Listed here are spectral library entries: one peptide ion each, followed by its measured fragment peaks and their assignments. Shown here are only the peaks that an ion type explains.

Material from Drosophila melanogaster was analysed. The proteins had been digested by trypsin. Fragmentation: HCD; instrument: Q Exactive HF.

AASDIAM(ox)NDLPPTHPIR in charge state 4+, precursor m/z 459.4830
> 143.082 -> I=0.175 <b2>
> 175.119 -> I=0.123 <y1>
> 183.149 -> I=0.123 <internal-LP-CO>
> 201.123 -> I=0.163 <internal-DI-CO>
> 203.067 -> I=0.055 <internal-SD>
> 211.145 -> I=0.110 <internal-LP>
> 219.080 -> I=0.065 <internal-AM(ox)>
> 229.118 -> I=0.052 <internal-DI>
> 230.077 -> I=0.107 <internal-ND>
> 316.152 -> I=0.105 <internal-SDI>
> 327.129 -> I=0.053 <b4-H2O>
> 343.161 -> I=0.066 <internal-NDL>
> 345.140 -> I=0.124 <b4>
> 360.713 -> I=0.202 <y6²⁺>
> 377.114 -> I=0.134 <internal-M(ox)ND>
> 385.255 -> I=0.361 <y3>
> 387.187 -> I=0.070 <internal-ASDI>
> 409.238 -> I=1.000 <y7²⁺>
> 448.150 -> I=0.130 <internal-AM(ox)ND>
> 511.251 -> I=0.057 <b6-H2O>
> 522.317 -> I=0.140 <y4>
> 623.365 -> I=0.098 <y5>
> 702.401 -> I=0.058 <y6-H2O>
> 720.417 -> I=0.729 <y6>
> 800.449 -> I=0.064 <y7-NH3>
> 817.470 -> I=0.795 <y7>
> 930.545 -> I=0.051 <y8>
Certainty: 0.99